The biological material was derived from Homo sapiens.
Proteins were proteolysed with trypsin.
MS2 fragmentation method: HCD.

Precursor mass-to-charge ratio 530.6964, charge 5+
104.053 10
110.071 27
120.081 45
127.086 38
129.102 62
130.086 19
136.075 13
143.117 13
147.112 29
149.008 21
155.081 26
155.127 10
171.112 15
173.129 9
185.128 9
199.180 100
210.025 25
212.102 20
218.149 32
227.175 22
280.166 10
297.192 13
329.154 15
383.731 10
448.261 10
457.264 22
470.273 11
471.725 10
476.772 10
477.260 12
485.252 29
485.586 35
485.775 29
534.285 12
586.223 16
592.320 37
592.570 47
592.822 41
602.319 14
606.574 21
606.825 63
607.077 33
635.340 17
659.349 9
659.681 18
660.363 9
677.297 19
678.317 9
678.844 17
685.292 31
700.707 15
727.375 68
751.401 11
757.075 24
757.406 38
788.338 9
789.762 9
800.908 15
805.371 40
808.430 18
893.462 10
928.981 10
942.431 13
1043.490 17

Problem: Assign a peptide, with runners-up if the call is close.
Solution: ILGPGLNKAGKFPSLLTHNENMVAK, near certain

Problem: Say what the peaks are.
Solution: 104.053 is imm(M), 110.071 is imm(H), 120.081 is imm(F), 127.086 is GP-CO internal, 129.102 is y(1)-H2O, 130.086 is y(1)-NH3, 143.117 is LG-CO internal, 147.112 is y(1), 155.081 is GP internal, 171.112 is LG internal, 199.180 is a(2), 212.102 is GPG internal, 218.149 is y(2), 227.175 is b(2), 448.261 is y(4), 471.725 is y(8)(2+), 485.252 is y(13)(3+), 485.586 is y(13)(3+) 13C, 635.340 is y(11)(2+), 678.844 is y(12)(2+), 727.375 is y(13)(2+), 757.075 is y(21)(3+), 757.406 is y(21)(3+) 13C, 800.908 is y(14)(2+), 808.430 is y(23)(3+), 893.462 is y(16)(2+), 928.981 is y(17)(2+), 942.431 is y(8), 1043.490 is y(9)